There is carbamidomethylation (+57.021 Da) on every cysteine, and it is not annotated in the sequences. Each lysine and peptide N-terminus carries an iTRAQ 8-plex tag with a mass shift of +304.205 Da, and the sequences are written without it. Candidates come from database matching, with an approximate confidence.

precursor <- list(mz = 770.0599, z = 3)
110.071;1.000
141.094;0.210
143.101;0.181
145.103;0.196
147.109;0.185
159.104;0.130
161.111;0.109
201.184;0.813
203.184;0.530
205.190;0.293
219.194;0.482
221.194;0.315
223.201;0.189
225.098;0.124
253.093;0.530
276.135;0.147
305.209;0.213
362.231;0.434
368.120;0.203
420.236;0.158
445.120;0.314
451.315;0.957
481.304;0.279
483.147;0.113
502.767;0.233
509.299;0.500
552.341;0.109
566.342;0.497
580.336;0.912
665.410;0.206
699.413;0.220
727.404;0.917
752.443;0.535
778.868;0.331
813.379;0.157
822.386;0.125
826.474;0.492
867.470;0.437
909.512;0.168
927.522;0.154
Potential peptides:
- GFAFVTFDDHDSVDK (secure)
PTMs: only the fixed ones
Chemical formula: C91[13C]14H154N24[15N]2O32
Theoretical neutral mass: 2307.1633 Da
Matched intensity: 70%
Backbone bonds with an ion: 12 of 14
Neutral mass: 2307.158 Da
Stretches of unproven order: F7-D9
Annotation:
110.071: imm H
451.315: y1
727.404: b4
580.336: b3
752.443: y4
253.093: internal DH
509.299: b2
566.342: y2
826.474: b5
867.470: y5
362.231: b1
778.868: b11++
481.304: a2
502.767: y6++
699.413: a4
305.209: whole tag
665.410: y3
368.120: internal DDH
909.512: b6-H2O
813.379: b12-H2O++
927.522: b6
822.386: b12++
225.098: internal DH-CO
483.147: internal DDHD
552.341: a3

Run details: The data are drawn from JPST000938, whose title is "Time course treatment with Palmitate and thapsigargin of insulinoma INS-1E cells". Source organism: Rattus rattus. Sample conditions: material: INS-1E insulinoma cells; strain: INS-1E. The protease here was trypsin. The peptide ions were fragmented by HCD; the mass spectrometer was LTQ Orbitrap Velos.